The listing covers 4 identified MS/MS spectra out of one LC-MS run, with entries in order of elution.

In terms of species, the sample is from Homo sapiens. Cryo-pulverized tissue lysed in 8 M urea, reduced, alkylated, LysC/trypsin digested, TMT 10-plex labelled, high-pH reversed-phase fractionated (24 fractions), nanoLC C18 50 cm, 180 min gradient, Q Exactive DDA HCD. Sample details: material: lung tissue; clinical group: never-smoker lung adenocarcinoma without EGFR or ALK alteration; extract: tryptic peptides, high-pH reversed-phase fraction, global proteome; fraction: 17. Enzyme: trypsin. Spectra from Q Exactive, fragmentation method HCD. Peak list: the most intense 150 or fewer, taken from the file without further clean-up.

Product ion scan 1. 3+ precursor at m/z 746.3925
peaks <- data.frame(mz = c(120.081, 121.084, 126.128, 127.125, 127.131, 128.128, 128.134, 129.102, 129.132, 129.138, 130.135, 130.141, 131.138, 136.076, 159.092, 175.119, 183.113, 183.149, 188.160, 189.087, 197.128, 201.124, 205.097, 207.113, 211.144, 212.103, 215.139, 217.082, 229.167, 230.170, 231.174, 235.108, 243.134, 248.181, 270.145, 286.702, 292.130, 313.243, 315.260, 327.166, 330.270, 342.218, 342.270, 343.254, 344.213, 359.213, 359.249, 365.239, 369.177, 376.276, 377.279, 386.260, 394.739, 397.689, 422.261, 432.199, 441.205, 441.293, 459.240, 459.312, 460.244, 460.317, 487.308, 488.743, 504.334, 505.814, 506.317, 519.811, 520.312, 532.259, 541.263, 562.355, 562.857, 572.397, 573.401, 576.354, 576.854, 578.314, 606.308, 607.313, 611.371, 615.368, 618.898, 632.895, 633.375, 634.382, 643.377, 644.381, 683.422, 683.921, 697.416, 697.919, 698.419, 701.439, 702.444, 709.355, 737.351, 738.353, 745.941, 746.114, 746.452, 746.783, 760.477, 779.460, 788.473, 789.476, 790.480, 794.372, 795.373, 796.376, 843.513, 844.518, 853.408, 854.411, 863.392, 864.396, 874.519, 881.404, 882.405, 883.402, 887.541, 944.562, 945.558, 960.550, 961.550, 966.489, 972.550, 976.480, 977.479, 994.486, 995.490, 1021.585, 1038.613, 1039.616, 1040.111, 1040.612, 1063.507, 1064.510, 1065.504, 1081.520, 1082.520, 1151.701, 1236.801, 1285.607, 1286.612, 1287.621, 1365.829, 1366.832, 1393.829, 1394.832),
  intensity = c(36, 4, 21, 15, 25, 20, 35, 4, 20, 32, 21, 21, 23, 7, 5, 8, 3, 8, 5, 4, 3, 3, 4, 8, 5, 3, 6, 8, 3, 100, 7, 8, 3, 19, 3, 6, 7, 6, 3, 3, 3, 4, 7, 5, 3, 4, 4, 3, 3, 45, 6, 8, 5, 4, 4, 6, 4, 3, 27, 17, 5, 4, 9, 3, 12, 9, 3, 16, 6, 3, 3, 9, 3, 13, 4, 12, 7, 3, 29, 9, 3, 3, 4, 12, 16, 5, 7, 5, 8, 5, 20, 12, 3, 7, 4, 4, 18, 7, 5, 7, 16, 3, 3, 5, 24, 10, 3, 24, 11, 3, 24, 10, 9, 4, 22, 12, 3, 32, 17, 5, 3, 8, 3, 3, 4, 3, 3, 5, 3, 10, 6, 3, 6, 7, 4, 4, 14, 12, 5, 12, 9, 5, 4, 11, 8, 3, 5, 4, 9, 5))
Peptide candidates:
1. (tmt)-NDFMGSLSFGVSELM(ox)K(tmt) picked at isotope +1	0.90
Bonds covered: 10 of 15
From protein: Protein kinase C alpha type (PRKCA, P17252)
Organism: Homo sapiens
Ions assigned: cleaved tag (230.17), y1+ (376.28), imm F (120.08), tag reporter (128.13), tag reporter (129.14), b6+ (881.40), b3+ (606.31), b2+ (459.24), tag reporter (127.13), b5+ (794.37), y5-CH4SO+ (788.47), tag reporter (131.14), b6-H2O+ (863.39), tag reporter (130.14), tag reporter (130.14), tag reporter (126.13), tag reporter (128.13), tag reporter (129.13), b4+ (737.35), y2-CH4SO+ (459.31), b6+ isotope (882.41), tag reporter (127.13), b8-H2O+ (1063.51), y3-CH4SO+ (572.40), b8-H2O+ isotope (1064.51), b8+ (1081.52), b6-H2O+ isotope (864.40), b10+ (1285.61), b5+ isotope (795.37), y5-CH4SO+ isotope (789.48), b7+ (994.49), b3+ isotope (607.31), a6+ (853.41), b8+ isotope (1082.52), y7-CH4SO+ (944.56), b10+ isotope (1286.61), cleaved tag isotope (231.17), internal SFG (292.13), y4-CH4SO+ (701.44), b4+ isotope (738.35), y1+ isotope (377.28), b7+ isotope (995.49), b7-H2O+ (976.48), b2+ isotope (460.24), b6+ 2nd isotope (883.40), y4-CH4SO+ isotope (702.44), y3-CH4SO+ isotope (573.40), y2-CH4SO+ isotope (460.32), y1-NH3+ (359.25), a6+ isotope (854.41), imm F isotope (121.08), a4+ (709.36), y7-CH4SO+ isotope (945.56), y8++ (578.31), a7+ (966.49), b10+ 2nd isotope (1287.62), b7-H2O+ isotope (977.48), y6-CH4SO+ (887.54), y5-CH4SO+ 2nd isotope (790.48), b5+ 2nd isotope (796.38), b1+ (344.21)

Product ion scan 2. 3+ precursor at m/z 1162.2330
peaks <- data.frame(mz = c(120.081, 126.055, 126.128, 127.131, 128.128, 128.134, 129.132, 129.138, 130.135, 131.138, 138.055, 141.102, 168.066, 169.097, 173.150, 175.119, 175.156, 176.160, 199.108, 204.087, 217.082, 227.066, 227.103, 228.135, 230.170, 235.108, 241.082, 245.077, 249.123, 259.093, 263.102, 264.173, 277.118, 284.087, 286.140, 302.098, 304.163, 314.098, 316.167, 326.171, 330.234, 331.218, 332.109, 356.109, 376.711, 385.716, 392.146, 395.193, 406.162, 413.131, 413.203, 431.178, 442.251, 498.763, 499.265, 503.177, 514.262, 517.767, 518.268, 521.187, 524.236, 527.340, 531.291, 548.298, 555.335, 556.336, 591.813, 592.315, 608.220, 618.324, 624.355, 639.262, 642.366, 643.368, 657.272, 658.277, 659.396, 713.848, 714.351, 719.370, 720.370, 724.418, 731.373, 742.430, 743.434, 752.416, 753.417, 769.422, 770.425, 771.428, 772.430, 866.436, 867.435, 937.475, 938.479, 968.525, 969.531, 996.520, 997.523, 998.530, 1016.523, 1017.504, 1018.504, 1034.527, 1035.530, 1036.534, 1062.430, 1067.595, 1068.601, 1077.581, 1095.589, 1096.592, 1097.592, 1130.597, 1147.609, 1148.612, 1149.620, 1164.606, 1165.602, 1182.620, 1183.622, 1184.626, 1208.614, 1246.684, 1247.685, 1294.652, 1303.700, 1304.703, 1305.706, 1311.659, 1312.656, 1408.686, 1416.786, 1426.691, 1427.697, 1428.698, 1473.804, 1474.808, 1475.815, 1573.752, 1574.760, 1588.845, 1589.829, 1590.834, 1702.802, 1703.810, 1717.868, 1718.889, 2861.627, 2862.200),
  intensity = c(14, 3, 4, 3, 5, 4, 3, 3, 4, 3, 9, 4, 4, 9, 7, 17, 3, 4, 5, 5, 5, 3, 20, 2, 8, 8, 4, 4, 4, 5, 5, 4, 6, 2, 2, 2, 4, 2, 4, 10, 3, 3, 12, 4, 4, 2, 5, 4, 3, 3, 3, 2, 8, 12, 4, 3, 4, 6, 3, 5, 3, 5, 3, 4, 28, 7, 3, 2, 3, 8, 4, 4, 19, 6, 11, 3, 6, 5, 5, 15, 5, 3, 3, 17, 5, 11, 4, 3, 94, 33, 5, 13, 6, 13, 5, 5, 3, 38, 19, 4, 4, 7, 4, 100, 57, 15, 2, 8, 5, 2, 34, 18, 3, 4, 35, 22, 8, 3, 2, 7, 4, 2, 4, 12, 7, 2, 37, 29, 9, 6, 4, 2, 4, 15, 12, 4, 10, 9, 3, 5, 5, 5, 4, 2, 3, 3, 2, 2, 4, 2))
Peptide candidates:
1. (tmt)-M(ox)ELSQPEVSEDFEEDGLGVLPAFTSNLER picked at isotope +1	0.95
Bonds covered: 15 of 28
From protein: Protein mono-ADP-ribosyltransferase PARP4 (PARP4, Q9UKK3)
Organism: Homo sapiens
Ions assigned: y9+ (1034.53), b5-CH4SO+ (770.43), y9+ isotope (1035.53), b7-CH4SO+ (996.52), y12+ (1303.70), y10+ (1147.61), b8-CH4SO+ (1095.59), b5-CH4SO+ isotope (771.43), y12+ isotope (1304.70), b3-CH4SO+ (555.34), y10+ isotope (1148.61), b4-CH4SO+ (642.37), b7-CH4SO+ isotope (997.52), b8-CH4SO+ isotope (1096.59), y1+ (175.12), b11-CH4SO+ (1426.69), y6+ (719.37), y9+ 2nd isotope (1036.53), imm F (120.08), y7+ (866.44), y8+ (937.48), internal SED (332.11), y11+ (1246.68), b11-CH4SO+ isotope (1427.70), internal PEVSED (657.27), internal PEV (326.17), y14+ (1473.80), y12+ 2nd isotope (1305.71), y14+ isotope (1474.81), b2-CH4SO+ (442.25), y5+ (618.32), cleaved tag (230.17), y10+ 2nd isotope (1149.62), b9-CH4SO+ (1182.62), y11+ isotope (1247.69), b3-CH4SO+ isotope (556.34), y9-NH3+ (1017.50), b10-CH4SO+ (1311.66), y7+ isotope (867.44), y9++ (517.77), b4-CH4SO+ isotope (643.37), tag reporter (128.13), y15+ (1588.85), b12-CH4SO+ isotope (1574.76), b5-CH4SO+ 2nd isotope (772.43), b12-CH4SO+ (1573.75), internal EDFE (521.19), y6+ isotope (720.37), internal EDF (392.15), y8+ isotope (938.48), b9-CH4SO+ isotope (1183.62), tag reporter (130.14), internal PAF (316.17), b7-CH4SO+ 2nd isotope (998.53), y4-NH3+ (514.26), tag reporter (128.13), b10-CH4SO+ isotope (1312.66), y9-H2O+ (1016.52), y10-NH3+ (1130.60), tag reporter (126.13), b11-CH4SO+ 2nd isotope (1428.70), y13+ (1416.79), y9-NH3+ isotope (1018.50), y2+ (304.16), b13-CH4SO+ isotope (1703.81), tag reporter (131.14), b8-CH4SO+ 2nd isotope (1097.59), y9++ isotope (518.27), y4+ (531.29), internal PEVS (413.20), b13-CH4SO+ (1702.80), tag reporter (129.14), internal FEE (406.16), tag reporter (127.13), y14+ 2nd isotope (1475.82), internal PEVSED isotope (658.28), tag reporter (129.13), internal VSED (431.18), y16+ (1717.87), internal SED-H2O (314.10), internal EDG-H2O (284.09), internal DGL (286.14), internal GLG (228.14), b9-CH4SO+ 2nd isotope (1184.63), internal EDG (302.10)

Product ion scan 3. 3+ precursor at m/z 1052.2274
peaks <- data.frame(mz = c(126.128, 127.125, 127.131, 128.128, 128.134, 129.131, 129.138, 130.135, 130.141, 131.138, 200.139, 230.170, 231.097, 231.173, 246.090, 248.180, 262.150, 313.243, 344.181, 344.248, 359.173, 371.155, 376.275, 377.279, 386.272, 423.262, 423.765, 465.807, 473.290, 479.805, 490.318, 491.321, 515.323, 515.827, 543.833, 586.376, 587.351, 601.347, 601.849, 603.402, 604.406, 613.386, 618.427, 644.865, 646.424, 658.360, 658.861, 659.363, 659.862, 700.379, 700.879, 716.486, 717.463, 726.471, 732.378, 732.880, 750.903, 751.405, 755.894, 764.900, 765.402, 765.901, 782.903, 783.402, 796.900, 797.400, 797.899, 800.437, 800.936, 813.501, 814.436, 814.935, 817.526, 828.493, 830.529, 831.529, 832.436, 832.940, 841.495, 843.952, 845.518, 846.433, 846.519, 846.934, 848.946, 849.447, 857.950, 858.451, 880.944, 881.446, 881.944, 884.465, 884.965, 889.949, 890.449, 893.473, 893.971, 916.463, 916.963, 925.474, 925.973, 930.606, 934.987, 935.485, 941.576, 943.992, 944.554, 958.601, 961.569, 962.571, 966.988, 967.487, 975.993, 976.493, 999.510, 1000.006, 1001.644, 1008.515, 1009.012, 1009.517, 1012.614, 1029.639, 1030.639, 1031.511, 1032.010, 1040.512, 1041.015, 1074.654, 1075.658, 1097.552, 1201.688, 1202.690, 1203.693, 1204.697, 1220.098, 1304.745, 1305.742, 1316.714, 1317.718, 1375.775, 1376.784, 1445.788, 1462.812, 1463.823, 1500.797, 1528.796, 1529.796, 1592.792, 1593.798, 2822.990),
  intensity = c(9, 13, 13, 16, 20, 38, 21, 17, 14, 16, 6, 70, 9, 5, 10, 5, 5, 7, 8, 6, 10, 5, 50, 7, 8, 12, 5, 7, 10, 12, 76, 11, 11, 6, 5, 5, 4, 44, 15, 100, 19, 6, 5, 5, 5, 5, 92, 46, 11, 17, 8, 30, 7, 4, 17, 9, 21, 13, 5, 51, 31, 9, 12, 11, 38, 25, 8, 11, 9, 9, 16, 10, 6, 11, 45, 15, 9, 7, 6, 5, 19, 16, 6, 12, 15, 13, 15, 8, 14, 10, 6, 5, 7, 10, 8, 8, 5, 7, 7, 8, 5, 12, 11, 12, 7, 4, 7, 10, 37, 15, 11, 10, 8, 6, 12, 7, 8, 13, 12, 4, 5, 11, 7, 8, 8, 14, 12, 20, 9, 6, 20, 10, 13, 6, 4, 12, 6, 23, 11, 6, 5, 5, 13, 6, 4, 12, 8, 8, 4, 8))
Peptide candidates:
1. (tmt)-RLFAQLAGDDM(ox)EVSATELMNILNK(tmt) picked at isotope +1	0.99
Bonds covered: 22 of 23
From protein: Calpain small subunit 1 (CAPNS1, P04632)
Organism: Homo sapiens
Ions assigned: y3+ (603.40), b10++ (658.86), y2+ (490.32), cleaved tag (230.17), y1+ (376.28), b10++ isotope (659.36), y5+ (830.53), b9++ (601.35), tag reporter (129.13), b12++ (796.90), y6+ (961.57), y4+ (716.49), b12++ isotope (797.40), b10+ (1316.71), tag reporter (129.14), tag reporter (128.13), b9+ (1201.69), y7+ (1074.65), y3+ isotope (604.41), b5+ (845.52), tag reporter (130.14), b11++ (732.38), tag reporter (131.14), tag reporter (128.13), b13++ (846.43), b9++ isotope (601.85), y5+ isotope (831.53), y6+ isotope (962.57), tag reporter (130.14), b14-H2O++ (880.94), b17++ (1040.51), y11+ (1462.81), y8+ (1203.69), tag reporter (127.13), tag reporter (127.13), a6+ (930.61), b13++ isotope (846.93), b12-CH4SO+ (1528.80), b17++ isotope (1041.02), b6++ (479.81), y9+ (1304.75), b5++ (423.26), b16-H2O++ (966.99), y2+ isotope (491.32), b10+ isotope (1317.72), b5-NH3+ (828.49), b7+ (1029.64), b10++ 2nd isotope (659.86), b7++ (515.32), b6+ (958.60), internal MN (246.09), b14++ (889.95), y2-NH3+ (473.29), b16-H2O++ isotope (967.49), b14-H2O++ isotope (881.45), internal LMN (359.17), b9+ isotope (1202.69), y7+ isotope (1075.66), b11++ isotope (732.88), tag reporter (126.13), y5-NH3+ (813.50), internal TE (231.10), b14++ isotope (890.45), b17-H2O++ (1031.51), a7+ (1001.64), b12+ (1592.79), b15++ (925.47), b17-H2O++ isotope (1032.01), internal TEL (344.18), b16++ (975.99), b1+ (386.27), b12-CH4SO+ isotope (1529.80), b12++ 2nd isotope (797.90), b15-H2O++ (916.46), b6-NH3+ (941.58), b4+ (717.46), b15-H2O++ isotope (916.96), b7+ isotope (1030.64), y1+ isotope (377.28), b5+ isotope (846.52), a5+ (817.53), y11+ isotope (1463.82), y8+ isotope (1204.70), b7++ isotope (515.83), y9+ isotope (1305.74), b14-H2O++ 2nd isotope (881.94), y10+ (1375.78), b16++ isotope (976.49), y3-NH3+ (586.38), b3+ (646.42), b7-NH3+ (1012.61), cleaved tag isotope (231.17), a3+ (618.43), b15++ isotope (925.97), y10+ isotope (1376.78), b8++ (543.83), y11-NH3+ (1445.79), b5++ isotope (423.77), b12+ isotope (1593.80)

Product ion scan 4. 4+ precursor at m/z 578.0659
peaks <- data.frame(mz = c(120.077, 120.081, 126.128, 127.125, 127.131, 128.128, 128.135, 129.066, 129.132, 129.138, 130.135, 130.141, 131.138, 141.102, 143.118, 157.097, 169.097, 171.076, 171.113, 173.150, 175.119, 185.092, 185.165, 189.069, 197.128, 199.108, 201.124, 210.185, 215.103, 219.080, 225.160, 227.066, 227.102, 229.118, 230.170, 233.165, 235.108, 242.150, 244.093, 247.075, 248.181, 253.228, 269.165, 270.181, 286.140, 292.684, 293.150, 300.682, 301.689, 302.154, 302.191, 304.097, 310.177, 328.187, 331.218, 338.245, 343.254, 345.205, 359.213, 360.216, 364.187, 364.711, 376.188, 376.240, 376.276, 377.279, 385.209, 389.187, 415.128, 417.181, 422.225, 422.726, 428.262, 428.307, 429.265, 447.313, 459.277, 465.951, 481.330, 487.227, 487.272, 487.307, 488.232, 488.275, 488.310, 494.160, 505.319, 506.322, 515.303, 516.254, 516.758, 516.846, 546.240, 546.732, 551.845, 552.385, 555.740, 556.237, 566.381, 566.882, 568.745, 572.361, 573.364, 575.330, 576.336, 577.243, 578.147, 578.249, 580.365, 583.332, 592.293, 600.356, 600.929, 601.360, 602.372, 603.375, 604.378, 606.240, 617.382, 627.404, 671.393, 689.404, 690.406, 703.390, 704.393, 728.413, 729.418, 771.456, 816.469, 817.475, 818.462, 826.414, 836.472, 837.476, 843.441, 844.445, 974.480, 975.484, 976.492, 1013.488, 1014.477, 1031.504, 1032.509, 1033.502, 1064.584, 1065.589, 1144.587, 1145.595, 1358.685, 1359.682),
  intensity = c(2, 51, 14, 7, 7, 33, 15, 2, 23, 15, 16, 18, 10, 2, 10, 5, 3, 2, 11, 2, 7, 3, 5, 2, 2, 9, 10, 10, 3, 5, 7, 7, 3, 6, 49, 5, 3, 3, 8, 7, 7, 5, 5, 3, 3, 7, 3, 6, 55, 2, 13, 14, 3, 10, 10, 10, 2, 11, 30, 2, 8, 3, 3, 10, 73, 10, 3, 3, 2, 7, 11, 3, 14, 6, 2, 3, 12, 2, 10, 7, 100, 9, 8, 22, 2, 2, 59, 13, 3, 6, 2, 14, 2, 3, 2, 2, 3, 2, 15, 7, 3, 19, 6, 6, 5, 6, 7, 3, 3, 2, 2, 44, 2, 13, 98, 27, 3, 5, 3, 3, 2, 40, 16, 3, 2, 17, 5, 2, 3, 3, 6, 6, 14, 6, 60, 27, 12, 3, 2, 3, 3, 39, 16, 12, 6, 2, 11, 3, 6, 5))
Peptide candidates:
1. (tmt)-EQLQDMGLVDLFSPEK(tmt) picked at isotope +2	0.99
Bonds covered: 15 of 15
From protein: Antithrombin-III (SERPINC1, P01008)
Organism: Homo sapiens
Ions assigned: b2+ (487.27), y3+ (602.37), y1+ (376.28), b5+ (843.44), y2+ (505.32), y3++ (301.69), imm F (120.08), cleaved tag (230.17), b3+ (600.36), y4+ (689.40), b7+ (1031.50), tag reporter (128.13), b1+ (359.21), y3+ isotope (603.38), b5+ isotope (844.45), tag reporter (129.13), b2+ isotope (488.28), a3+ (572.36), tag reporter (130.14), b4+ (728.41), b7+ isotope (1032.51), tag reporter (130.14), y4+ isotope (690.41), tag reporter (129.14), tag reporter (128.14), y5+ (836.47), internal DMG (304.10), tag reporter (126.13), y3++ isotope (302.19), b3+ isotope (601.36), y2+ isotope (506.32), a2+ (459.28), b6+ (974.48), b8+ (1144.59), internal GL (171.11), y4++ (345.21), tag reporter (131.14), y1+ isotope (377.28), a1+ (331.22), internal GL-CO (143.12), internal LVD (328.19), internal DL-CO (201.12), y2-H2O+ (487.31), internal PE-CO (199.11), internal QD (244.09), internal DM (247.08), tag reporter (127.13), internal DMGL (417.18), y3-H2O++ (292.68), tag reporter (127.13), y5-H2O+ (818.46), y7+ (1064.58), b5-NH3+ (826.41), internal DL (229.12), b10+ (1358.69), y5+ isotope (837.48), a3+ isotope (573.36), internal DM-CO (219.08), b4+ isotope (729.42), b10+ isotope (1359.68), internal SP-CO (157.10), b8+ isotope (1145.60), internal QL (242.15), internal PE (227.10), b6+ isotope (975.48), internal VD (215.10), y3+ 2nd isotope (604.38), b7-NH3+ (1014.48), internal GLVD (385.21), internal SP (185.09), internal FS (235.11), b7-H2O+ (1013.49), internal GLV (270.18), internal DLF (376.19), y4-H2O+ (671.39), y2-H2O+ isotope (488.31), internal MGL (302.15), b1+ isotope (360.22), y7+ isotope (1065.59), b6+ 2nd isotope (976.49), b3-NH3+ (583.33), internal MG (189.07)